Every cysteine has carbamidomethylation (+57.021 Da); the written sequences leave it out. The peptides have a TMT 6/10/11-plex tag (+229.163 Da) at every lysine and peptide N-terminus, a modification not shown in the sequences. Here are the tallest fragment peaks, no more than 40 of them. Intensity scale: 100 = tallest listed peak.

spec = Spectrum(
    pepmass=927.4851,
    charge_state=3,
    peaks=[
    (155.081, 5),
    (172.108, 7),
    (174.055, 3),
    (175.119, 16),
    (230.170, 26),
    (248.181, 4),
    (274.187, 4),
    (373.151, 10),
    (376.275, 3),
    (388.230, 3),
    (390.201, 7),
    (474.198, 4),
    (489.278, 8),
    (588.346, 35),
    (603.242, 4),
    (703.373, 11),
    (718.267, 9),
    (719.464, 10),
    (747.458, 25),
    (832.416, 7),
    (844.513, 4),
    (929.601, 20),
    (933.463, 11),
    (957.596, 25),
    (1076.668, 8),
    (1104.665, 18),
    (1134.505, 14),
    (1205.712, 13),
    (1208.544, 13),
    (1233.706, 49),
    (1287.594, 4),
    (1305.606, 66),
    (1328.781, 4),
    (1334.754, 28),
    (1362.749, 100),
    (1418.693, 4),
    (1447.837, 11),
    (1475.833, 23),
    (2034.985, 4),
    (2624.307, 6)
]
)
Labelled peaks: 155.081 int. PG; 175.119 y1; 230.170 tag ion; 274.187 y2; 373.151 int. PGW(diox); 388.230 y3; 390.201 b1; 474.198 int. PGW(diox)T; 489.278 y4; 588.346 y5; 603.242 int. PGW(diox)TE; 703.373 y6; 718.267 int. PGW(diox)TED; 719.464 a2; 747.458 b2; 832.416 y7; 844.513 b3; 929.601 a4; 933.463 y8; 957.596 b4; 1076.668 a5; 1104.665 b5; 1134.505 y9-NH3; 1205.712 a6; 1208.544 y10; 1233.706 b6; 1287.594 y11-H2O; 1305.606 y11; 1334.754 a7; 1362.749 b7; 1418.693 y12; 1447.837 a8; 1475.833 b8
First choice: CKPIFEELPGW(diox)TEDVTNVR 90%
Formula: C118[13C]8H196N28[15N]2O38S
Precursor error: +2.8 ppm
Matched intensity: 95%
Cleavages seen: 17 of 18
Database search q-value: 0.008

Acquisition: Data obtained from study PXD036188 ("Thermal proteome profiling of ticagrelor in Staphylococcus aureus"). In terms of species, the sample is from Staphylococcus aureus. Protease for the digest: trypsin. Instrument: Q Exactive.